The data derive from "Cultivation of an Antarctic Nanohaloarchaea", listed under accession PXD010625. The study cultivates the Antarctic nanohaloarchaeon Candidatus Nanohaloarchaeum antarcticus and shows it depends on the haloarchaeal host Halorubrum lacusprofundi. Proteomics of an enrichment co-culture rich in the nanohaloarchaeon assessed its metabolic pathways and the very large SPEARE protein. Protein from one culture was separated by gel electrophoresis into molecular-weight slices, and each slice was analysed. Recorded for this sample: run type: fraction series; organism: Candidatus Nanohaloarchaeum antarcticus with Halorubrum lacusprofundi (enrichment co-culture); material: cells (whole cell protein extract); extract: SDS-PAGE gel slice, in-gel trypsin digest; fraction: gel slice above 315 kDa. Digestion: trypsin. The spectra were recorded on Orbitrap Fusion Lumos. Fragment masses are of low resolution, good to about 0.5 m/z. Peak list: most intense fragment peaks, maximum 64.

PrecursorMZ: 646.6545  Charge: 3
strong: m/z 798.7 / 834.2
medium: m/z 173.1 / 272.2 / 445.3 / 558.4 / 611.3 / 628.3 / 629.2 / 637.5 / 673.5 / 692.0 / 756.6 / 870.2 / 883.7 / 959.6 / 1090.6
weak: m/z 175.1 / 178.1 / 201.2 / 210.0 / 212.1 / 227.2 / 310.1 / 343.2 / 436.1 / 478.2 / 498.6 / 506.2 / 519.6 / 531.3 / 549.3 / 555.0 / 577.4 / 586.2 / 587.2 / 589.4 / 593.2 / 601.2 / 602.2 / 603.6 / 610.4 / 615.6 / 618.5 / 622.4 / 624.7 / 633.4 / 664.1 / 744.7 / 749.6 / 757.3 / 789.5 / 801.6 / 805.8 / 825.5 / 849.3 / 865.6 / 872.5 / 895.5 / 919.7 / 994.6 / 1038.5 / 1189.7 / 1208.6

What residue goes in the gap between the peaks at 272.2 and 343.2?
Observed difference: 71.0. Matching residue: alanine (A). Residue mass: 71.0.

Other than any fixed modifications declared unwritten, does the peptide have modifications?
The answer is no.

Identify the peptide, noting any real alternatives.
TAVAPGDHVMSAGADIAAGAR (0.99)

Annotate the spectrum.
| m/z | ion |
|---|---|
| 173.1 | b_2 |
| 175.1 | y_1 |
| 272.2 | b_3 |
| 343.2 | b_4 |
| 445.3 | y_5 |
| 558.4 | y_6 |
| 633.4 | b_14^2 |
| 664.1 | y_14^2 |
| 673.5 | y_7 |
| 798.7 | y_17^2 |
| 801.6 | y_9 |
| 834.2 | y_18^2 |
| 872.5 | y_10 |
| 883.7 | y_19^2 |
| 959.6 | y_11 |
| 1090.6 | y_12 |
| 1189.7 | y_13 |

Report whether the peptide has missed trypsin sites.
None.

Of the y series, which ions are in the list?
y1, y5, y6, y7, y9, y10, y11, y12, y13, y14, y17, y18 and y19.